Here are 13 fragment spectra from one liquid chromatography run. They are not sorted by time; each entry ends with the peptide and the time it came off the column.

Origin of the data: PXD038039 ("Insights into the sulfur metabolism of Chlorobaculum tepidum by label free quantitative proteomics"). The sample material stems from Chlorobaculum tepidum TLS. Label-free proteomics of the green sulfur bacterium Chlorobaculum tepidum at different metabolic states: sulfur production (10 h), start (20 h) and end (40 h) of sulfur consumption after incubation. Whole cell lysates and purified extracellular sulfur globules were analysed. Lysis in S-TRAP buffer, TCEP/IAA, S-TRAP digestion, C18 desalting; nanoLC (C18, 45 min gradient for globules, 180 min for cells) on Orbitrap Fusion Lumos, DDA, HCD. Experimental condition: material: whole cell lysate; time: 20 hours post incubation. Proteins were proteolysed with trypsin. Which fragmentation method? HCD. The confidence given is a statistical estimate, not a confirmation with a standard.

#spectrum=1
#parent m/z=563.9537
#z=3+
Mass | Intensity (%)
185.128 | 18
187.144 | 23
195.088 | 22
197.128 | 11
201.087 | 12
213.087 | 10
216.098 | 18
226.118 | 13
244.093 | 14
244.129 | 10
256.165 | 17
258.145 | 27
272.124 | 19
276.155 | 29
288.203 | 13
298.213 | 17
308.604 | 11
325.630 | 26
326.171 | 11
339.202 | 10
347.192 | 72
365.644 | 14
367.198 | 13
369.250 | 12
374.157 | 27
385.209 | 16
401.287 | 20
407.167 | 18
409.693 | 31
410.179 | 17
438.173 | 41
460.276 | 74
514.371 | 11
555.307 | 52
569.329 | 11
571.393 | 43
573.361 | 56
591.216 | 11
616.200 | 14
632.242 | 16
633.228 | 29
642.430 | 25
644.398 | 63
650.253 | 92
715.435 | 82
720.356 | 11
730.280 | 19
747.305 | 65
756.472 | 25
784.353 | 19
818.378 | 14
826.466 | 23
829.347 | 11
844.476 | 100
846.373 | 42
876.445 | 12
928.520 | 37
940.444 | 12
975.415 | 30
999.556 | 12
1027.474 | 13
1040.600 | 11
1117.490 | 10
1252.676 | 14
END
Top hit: NEGHPDPVEAALLAEK
Probability: 0.99
Marked peaks: y2 = 276.155 | y3 = 347.192 | y4 = 460.276 | y5 = 573.361 | y6 = 644.398 | y7 = 715.435 | y8 = 844.476 | y10 = 1040.600 | y12 = 1252.676 | b2 = 244.093 | b4 = 438.173 | b6 = 650.253 | b6^2 = 325.630 | b7 = 747.305 | b7^2 = 374.157 | b8 = 846.373 | b9 = 975.415 | b11 = 1117.490 | y2-H2O = 258.145 | y8-H2O = 826.466 | b6-H2O = 632.242 | b6-NH3 = 633.228 | b7-NH3 = 730.280 | b7-NH3^2 = 365.644 | b8-NH3 = 829.347 | a2 = 216.098 | a4 = 410.179 | a8 = 818.378 | internal-AL = 185.128 | internal-GH = 195.088 | internal-PV = 197.128 | internal-EA = 201.087 | internal-PD = 213.087 | internal-AAL = 256.165 | internal-EAA = 272.124 | internal-ALL = 298.213 | internal-PVE = 326.171 | internal-AALL = 369.250 | internal-EAAL = 385.209 | internal-GHPD = 407.167
Further peaks fit a co-eluting peptide: VSGVLDDFM[+15.9949]K [z=2] - b3 = 244.129 | y6 = 784.353 | y8 = 940.444 | y9 = 1027.474
Elution time: 106.6 minutes

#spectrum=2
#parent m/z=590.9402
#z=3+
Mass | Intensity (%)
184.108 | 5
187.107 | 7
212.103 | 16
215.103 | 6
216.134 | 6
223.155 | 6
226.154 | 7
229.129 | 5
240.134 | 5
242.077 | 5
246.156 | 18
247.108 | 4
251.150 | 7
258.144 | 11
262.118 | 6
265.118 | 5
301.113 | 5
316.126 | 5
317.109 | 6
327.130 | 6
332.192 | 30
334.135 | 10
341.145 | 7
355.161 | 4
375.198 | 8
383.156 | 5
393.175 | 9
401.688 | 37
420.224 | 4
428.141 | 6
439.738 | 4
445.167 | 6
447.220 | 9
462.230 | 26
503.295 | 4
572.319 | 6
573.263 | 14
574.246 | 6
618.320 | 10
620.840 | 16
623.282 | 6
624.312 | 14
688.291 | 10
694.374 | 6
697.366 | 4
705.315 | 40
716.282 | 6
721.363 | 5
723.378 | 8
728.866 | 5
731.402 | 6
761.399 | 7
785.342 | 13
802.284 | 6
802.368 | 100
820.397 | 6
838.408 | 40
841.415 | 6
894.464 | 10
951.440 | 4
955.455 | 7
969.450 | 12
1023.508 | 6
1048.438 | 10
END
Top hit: SKGFGFVDMPNESEAR
Probability: 0.99
Marked peaks: y2 = 246.156 | y3 = 375.198 | y4 = 462.230 | y6 = 705.315 | y7 = 802.368 | y7^2 = 401.688 | y9 = 1048.438 | b2 = 216.134 | b4 = 420.224 | b6 = 624.312 | b7 = 723.378 | b8 = 838.408 | b9 = 969.450 | y2-NH3 = 229.129 | y5-H2O = 573.263 | y6-NH3 = 688.291 | y7-NH3 = 785.342 | y7-NH3^2 = 393.175 | b8-H2O = 820.397 | b9-H2O = 951.440 | internal-PN-CO = 184.108 | internal-VD-CO = 187.107 | internal-PN = 212.103 | internal-VD = 215.103 | internal-GFG = 262.118 | internal-PNE = 341.145
Further peaks fit a co-eluting peptide: HLLQEKEYIDNTIR [z=3] - b2 = 251.150 | y4 = 503.295 | y5 = 618.320 | y6 = 731.402 | y7 = 894.464 | y8 = 1023.508
Elution time: 106.4 minutes

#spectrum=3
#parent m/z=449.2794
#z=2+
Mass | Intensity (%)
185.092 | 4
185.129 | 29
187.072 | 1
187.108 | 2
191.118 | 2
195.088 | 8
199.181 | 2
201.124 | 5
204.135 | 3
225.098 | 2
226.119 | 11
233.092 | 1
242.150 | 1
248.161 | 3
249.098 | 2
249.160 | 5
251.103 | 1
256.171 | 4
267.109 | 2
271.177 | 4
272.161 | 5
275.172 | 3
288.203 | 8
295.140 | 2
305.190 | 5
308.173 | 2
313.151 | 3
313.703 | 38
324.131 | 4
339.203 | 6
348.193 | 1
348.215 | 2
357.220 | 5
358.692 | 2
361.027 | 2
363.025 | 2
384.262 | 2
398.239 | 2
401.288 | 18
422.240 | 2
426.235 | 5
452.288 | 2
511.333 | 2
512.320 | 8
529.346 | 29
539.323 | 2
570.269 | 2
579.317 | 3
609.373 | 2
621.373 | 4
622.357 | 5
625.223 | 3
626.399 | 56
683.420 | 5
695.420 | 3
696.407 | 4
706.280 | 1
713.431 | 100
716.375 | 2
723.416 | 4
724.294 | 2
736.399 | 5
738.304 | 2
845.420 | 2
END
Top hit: AISPQILR
Probability: 0.99
Marked peaks: y2 = 288.203 | y3 = 401.288 | y4 = 529.346 | y5 = 626.399 | y5^2 = 313.703 | y6 = 713.431 | y6^2 = 357.220 | b2 = 185.129 | b3 = 272.161 | y2-NH3 = 271.177 | y3-NH3 = 384.262 | y4-H2O = 511.333 | y4-NH3 = 512.320 | y5-NH3 = 609.373 | y5-NH3^2 = 305.190 | y6-H2O = 695.420 | y6-NH3 = 696.407 | y6-H2O^2 = 348.215 | internal-SP = 185.092 | internal-IS = 201.124 | internal-PQ = 226.119 | internal-QI = 242.150 | internal-SPQ-H2O = 295.140 | internal-SPQ = 313.151 | internal-PQI = 339.203 | internal-ISPQ = 426.235 | internal-PQIL = 452.288
Further peaks fit a co-eluting peptide: LGHEEGDVIEHSMITK [z=4] - y2 = 248.161 | b3 = 308.173 | y5 = 579.317 | y6 = 716.375 | b7 = 738.304 | y7 = 845.420
Elution time: 88.2 minutes

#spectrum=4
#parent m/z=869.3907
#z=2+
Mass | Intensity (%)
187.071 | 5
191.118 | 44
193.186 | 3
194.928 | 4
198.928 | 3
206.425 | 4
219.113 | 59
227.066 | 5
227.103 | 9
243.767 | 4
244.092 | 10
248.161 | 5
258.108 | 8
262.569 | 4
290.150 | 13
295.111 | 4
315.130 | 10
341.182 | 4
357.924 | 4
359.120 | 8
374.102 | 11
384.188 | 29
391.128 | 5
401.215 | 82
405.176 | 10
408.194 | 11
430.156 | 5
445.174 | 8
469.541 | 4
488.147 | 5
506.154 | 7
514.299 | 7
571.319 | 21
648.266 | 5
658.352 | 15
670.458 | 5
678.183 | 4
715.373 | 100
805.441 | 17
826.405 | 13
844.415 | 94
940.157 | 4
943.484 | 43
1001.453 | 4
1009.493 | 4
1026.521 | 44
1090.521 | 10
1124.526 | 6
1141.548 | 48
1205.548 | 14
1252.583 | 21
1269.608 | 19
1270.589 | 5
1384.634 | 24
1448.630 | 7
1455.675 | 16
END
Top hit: FAADQDM[+15.9949]VEGSGLPER
Probability: 0.99
Marked peaks: y3 = 401.215 | y4 = 514.299 | y5 = 571.319 | y6 = 658.352 | y7 = 715.373 | y8 = 844.415 | y9 = 943.484 | y10 = 1090.521 | y11 = 1205.548 | y13 = 1448.630 | b2 = 219.113 | b3 = 290.150 | b4 = 405.176 | b6 = 648.266 | y3-NH3 = 384.188 | y8-H2O = 826.405 | y10-CH4SO = 1026.521 | y11-CH4SO = 1141.548 | y12-CH4SO = 1269.608 | y13-CH4SO = 1384.634 | y14-CH4SO = 1455.675 | a2 = 191.118 | internal-AD = 187.071 | internal-PE = 227.103 | internal-DQ = 244.092 | internal-AAD = 258.108 | internal-ADQ = 315.130 | internal-DQD = 359.120 | internal-QDM[+15.9949] = 391.128 | internal-ADQD = 430.156 | internal-DQDM[+15.9949] = 506.154
Elution time: 78.5 minutes

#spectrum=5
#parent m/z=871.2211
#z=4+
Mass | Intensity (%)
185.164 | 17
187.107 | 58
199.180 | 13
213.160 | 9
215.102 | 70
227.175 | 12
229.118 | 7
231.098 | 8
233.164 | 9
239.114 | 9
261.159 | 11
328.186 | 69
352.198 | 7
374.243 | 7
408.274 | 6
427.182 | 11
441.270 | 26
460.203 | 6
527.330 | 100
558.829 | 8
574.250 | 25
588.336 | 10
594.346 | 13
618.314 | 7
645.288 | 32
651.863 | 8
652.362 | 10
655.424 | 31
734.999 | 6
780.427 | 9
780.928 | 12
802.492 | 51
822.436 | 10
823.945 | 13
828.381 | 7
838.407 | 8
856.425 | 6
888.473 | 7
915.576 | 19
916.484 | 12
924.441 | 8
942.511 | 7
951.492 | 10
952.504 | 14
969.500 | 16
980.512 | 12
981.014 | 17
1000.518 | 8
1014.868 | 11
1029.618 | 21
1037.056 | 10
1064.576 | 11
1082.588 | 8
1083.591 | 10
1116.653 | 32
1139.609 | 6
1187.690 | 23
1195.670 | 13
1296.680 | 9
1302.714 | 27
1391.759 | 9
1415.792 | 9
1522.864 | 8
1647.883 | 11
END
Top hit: DVILFIDELHTIIGAGGASGSLDASNIFKPALAR
Probability: 0.99
Marked peaks: y5 = 527.330 | y6 = 655.424 | y7 = 802.492 | y8 = 915.576 | y9 = 1029.618 | y10 = 1116.653 | y10^2 = 558.829 | y11 = 1187.690 | y11^2 = 594.346 | y12 = 1302.714 | y12^2 = 651.863 | y13 = 1415.792 | y15^2 = 780.427 | y16^2 = 823.945 | y19^2 = 916.484 | y21^2 = 980.512 | y22^2 = 1037.056 | b2 = 215.102 | b3 = 328.186 | b4 = 441.270 | b5 = 588.336 | b11 = 1296.680 | b12-H2O = 1391.759 | a2 = 187.107 | internal-VI-CO = 185.164 | internal-IL-CO = 199.180 | internal-VI = 213.160 | internal-IL = 227.175 | internal-ID = 229.118 | internal-LF-CO = 233.164 | internal-HT = 239.114 | internal-LF = 261.159 | internal-LHT = 352.198 | internal-ILF = 374.243 | y12^2 13C = 652.362 | y15^2 13C = 780.928 | y21^2 13C = 981.014
Elution time: 191.1 minutes

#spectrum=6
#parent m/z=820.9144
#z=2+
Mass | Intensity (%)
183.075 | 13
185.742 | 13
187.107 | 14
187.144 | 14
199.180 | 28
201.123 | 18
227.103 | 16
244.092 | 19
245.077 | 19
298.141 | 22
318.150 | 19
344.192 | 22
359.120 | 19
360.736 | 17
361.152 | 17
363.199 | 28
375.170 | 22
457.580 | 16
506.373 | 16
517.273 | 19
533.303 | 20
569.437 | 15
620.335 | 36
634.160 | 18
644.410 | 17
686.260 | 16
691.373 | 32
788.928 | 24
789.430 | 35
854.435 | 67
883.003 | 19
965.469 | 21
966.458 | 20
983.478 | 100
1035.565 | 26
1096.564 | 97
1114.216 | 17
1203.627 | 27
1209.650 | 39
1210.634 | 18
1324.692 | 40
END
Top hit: VAM[+15.9949]NLLEYASGISTR
Probability: 0.90
Marked peaks: y3 = 363.199 | y5 = 533.303 | y6 = 620.335 | y7 = 691.373 | y8 = 854.435 | y9 = 983.478 | y10 = 1096.564 | y11 = 1209.650 | b3 = 318.150 | y9-H2O = 965.469 | y9-NH3 = 966.458 | internal-IS = 201.123 | internal-M[+15.9949]NL = 375.170
Elution time: 130.9 minutes

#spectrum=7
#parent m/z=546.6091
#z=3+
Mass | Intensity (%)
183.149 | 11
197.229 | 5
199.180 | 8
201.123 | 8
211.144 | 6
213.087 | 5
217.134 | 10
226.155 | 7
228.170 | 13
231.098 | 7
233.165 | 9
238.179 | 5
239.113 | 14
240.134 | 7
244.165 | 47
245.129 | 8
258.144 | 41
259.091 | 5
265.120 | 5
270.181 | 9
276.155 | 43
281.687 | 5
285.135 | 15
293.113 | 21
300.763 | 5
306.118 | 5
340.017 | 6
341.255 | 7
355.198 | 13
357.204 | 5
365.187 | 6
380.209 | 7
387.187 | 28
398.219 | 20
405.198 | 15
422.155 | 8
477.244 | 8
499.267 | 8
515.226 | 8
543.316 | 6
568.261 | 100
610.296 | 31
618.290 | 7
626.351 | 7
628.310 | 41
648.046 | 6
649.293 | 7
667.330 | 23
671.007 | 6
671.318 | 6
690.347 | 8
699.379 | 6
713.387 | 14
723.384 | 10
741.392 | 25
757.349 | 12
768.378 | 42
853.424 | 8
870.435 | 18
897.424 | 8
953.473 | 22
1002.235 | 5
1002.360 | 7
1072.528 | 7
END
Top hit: LFHTELETVYEEK
Probability: 0.99
Marked peaks: y2 = 276.155 | y3 = 405.198 | y4 = 568.261 | y5 = 667.330 | y6 = 768.378 | y7 = 897.424 | b3 = 398.219 | b4 = 499.267 | b5 = 628.310 | b6 = 741.392 | b7 = 870.435 | y2-H2O = 258.144 | y3-H2O = 387.187 | b3-H2O = 380.209 | b5-H2O = 610.296 | b6-H2O = 723.384 | b8-H2O = 953.473 | b8-H2O^2 = 477.244 | a2 = 233.165 | internal-TV = 201.123 | internal-TE-H2O = 213.087 | internal-TE = 231.098 | internal-HT = 239.113 | internal-EE = 259.091 | internal-YE-CO = 265.120 | internal-FH = 285.135 | internal-YE = 293.113 | internal-YEE = 422.155 | internal-FHTE = 515.226
Elution time: 110.2 minutes

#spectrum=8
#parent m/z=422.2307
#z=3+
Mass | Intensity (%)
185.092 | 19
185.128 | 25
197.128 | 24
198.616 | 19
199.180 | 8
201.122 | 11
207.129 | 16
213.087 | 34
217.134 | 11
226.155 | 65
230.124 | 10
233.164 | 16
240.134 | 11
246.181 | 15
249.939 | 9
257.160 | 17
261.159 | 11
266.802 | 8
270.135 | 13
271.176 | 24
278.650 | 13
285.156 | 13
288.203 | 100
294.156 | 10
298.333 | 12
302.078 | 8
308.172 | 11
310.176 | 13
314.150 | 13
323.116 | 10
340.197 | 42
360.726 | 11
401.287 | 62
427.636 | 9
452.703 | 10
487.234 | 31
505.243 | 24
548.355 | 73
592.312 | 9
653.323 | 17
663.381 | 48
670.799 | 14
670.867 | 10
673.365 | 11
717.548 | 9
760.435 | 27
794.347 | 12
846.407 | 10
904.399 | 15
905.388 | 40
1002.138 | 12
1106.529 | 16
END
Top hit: KGAM[+15.9949]TPDFIIR
Probability: 0.99
Marked peaks: y2 = 288.203 | y3 = 401.287 | y4 = 548.355 | y5 = 663.381 | y6 = 760.435 | b3 = 257.160 | b5 = 505.243 | y2-NH3 = 271.176 | b3-NH3 = 240.134 | b4-CH4SO = 340.197 | b5-H2O = 487.234 | b7-CH4SO = 653.323
Elution time: 94.5 minutes

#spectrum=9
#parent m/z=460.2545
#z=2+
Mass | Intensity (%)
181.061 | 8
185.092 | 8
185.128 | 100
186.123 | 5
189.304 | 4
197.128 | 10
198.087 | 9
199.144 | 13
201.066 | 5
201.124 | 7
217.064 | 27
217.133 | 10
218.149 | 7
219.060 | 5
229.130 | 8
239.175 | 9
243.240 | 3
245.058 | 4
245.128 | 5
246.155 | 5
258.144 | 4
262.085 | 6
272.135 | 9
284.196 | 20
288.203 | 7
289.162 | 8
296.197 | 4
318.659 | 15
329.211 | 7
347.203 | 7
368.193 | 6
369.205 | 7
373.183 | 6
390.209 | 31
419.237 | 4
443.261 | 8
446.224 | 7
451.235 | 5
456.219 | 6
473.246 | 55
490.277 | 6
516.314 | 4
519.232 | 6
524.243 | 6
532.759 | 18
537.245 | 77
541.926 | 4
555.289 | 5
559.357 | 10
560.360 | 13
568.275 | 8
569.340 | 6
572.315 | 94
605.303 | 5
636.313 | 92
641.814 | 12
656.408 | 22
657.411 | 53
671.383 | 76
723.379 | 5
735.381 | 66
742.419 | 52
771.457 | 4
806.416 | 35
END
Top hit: LAVVM[+15.9949]TNR
Probability: 0.99
Marked peaks: y2 = 289.162 | y3 = 390.209 | y4 = 537.245 | y5 = 636.313 | y5^2 = 318.659 | y6 = 735.381 | y6^2 = 368.193 | y7 = 806.416 | b2 = 185.128 | b3 = 284.196 | y2-NH3 = 272.135 | y3-NH3 = 373.183 | y4-CH4SO = 473.246 | y4-H2O = 519.232 | y5-CH4SO = 572.315 | y6-CH4SO = 671.383 | y7-CH4SO = 742.419 | internal-VV = 199.144
Elution time: 54.9 minutes

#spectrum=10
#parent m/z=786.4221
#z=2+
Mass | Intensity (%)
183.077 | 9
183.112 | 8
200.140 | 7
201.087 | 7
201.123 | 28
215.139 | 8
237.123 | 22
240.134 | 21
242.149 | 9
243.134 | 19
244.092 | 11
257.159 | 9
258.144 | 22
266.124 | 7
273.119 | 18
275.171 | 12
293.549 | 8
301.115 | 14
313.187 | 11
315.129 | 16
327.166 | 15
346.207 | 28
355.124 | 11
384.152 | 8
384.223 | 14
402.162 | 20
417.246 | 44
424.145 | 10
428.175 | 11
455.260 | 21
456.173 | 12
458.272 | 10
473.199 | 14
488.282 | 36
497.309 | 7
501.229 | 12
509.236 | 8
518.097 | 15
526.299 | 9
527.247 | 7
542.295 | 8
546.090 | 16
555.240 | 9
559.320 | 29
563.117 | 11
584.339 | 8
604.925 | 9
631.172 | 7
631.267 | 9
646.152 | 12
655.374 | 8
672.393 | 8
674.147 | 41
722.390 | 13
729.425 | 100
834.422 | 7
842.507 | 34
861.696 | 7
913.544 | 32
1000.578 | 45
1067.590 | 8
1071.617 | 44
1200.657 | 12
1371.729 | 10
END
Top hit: VTGNEASAIGLAAAAQK
Probability: 0.99
Marked peaks: y2 = 275.171 | y3 = 346.207 | y4 = 417.246 | y5 = 488.282 | y6 = 559.320 | y8 = 729.425 | y9 = 842.507 | y10 = 913.544 | y11 = 1000.578 | y12 = 1071.617 | y13 = 1200.657 | y15 = 1371.729 | b2 = 201.123 | b3 = 258.144 | b5 = 501.229 | y2-H2O = 257.159 | y6-NH3 = 542.295 | y7-NH3 = 655.374 | b2-H2O = 183.112 | b3-H2O = 240.134 | b6-NH3 = 555.240 | internal-EA-H2O = 183.077 | internal-EA = 201.087 | internal-AIG = 242.149 | internal-NE = 244.092 | internal-TGN = 273.119 | internal-GNE = 301.115 | internal-GLAA = 313.187 | internal-NEA = 315.129 | internal-TGNE = 402.162
Elution time: 89.9 minutes

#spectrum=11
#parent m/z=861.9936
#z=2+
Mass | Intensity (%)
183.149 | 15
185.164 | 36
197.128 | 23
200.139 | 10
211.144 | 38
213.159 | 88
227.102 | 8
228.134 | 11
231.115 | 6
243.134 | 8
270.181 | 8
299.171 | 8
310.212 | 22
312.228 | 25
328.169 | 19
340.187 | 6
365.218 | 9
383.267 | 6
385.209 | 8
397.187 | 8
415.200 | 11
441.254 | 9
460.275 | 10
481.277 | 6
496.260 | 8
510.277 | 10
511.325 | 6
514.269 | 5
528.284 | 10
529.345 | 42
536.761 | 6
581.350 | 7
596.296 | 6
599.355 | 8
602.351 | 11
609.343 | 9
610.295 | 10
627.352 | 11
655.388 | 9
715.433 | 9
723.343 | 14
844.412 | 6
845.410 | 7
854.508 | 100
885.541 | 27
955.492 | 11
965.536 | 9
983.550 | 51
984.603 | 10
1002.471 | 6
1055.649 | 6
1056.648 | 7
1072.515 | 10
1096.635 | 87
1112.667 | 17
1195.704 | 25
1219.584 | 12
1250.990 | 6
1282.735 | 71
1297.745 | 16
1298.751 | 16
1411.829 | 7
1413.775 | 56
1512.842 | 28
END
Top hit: LPVMSVLEPLDAVALR
Probability: 0.99
Marked peaks: y5 = 529.345 | y8 = 854.508 | y9 = 983.550 | y10 = 1096.635 | y11 = 1195.704 | y12 = 1282.735 | y13 = 1413.775 | y14 = 1512.842 | b2 = 211.144 | b3 = 310.212 | b4 = 441.254 | b5 = 528.284 | b6 = 627.352 | y9-H2O = 965.536 | b5-H2O = 510.277 | b6-H2O = 609.343 | a2 = 183.149 | a6 = 599.355 | internal-VL-CO = 185.164 | internal-PV = 197.128 | internal-VL = 213.159 | internal-EP = 227.102 | internal-VM = 231.115 | internal-LE = 243.134 | internal-PVM = 328.169 | internal-LEP = 340.187 | internal-PVMS = 415.200 | internal-PVMSV = 514.269
Elution time: 180.1 minutes

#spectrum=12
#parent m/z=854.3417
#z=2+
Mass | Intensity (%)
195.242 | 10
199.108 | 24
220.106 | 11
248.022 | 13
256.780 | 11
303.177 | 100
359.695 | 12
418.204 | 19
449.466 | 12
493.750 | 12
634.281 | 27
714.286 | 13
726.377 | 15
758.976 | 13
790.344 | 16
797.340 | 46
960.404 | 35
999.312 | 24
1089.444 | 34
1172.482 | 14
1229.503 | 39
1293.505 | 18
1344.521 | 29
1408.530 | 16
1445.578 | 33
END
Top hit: TPTDGM[+15.9949]EYYSEDQR
Probability: 0.99
Marked peaks: y2 = 303.177 | y3 = 418.204 | y5 = 634.281 | y6 = 797.340 | y7 = 960.404 | y8 = 1089.444 | y10 = 1293.505 | y11 = 1408.530 | b2 = 199.108 | y9-CH4SO = 1172.482 | y10-CH4SO = 1229.503 | y12-CH4SO = 1445.578
Elution time: 51.9 minutes

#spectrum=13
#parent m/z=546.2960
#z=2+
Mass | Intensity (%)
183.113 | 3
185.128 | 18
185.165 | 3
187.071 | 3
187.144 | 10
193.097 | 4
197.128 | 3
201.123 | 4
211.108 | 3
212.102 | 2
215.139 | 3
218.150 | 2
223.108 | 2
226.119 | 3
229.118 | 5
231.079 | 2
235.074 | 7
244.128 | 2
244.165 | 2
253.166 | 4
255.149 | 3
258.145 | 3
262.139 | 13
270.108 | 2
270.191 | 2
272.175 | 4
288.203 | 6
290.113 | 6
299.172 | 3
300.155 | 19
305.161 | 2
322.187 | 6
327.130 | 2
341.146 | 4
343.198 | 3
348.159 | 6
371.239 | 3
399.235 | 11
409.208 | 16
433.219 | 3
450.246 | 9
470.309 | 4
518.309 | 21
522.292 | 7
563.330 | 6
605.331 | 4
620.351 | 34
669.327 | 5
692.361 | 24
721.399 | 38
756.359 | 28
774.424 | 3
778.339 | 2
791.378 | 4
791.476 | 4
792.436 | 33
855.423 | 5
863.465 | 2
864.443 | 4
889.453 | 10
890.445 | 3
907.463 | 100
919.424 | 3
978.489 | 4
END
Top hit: AIDATGIQFR
Probability: 0.99
Marked peaks: y2 = 322.187 | y3 = 450.246 | y4 = 563.330 | y5 = 620.351 | y6 = 721.399 | y7 = 792.436 | y8 = 907.463 | b2 = 185.128 | b3 = 300.155 | y2-NH3 = 305.161 | y3-NH3 = 433.219 | y7-H2O = 774.424 | y8-H2O = 889.453 | y8-NH3 = 890.445 | internal-DA = 187.071 | internal-ID-CO = 201.123 | internal-ID = 229.118 | internal-GIQ = 299.172 | internal-ATGI = 343.198
Further peaks fit a co-eluting peptide: DGYSM[+15.9949]IFDK [z=2] - y2 = 262.139 | y3 = 409.208 | y4 = 522.292 | y5 = 669.327 | y6 = 756.359 | y7 = 919.424
Elution time: 94.5 minutes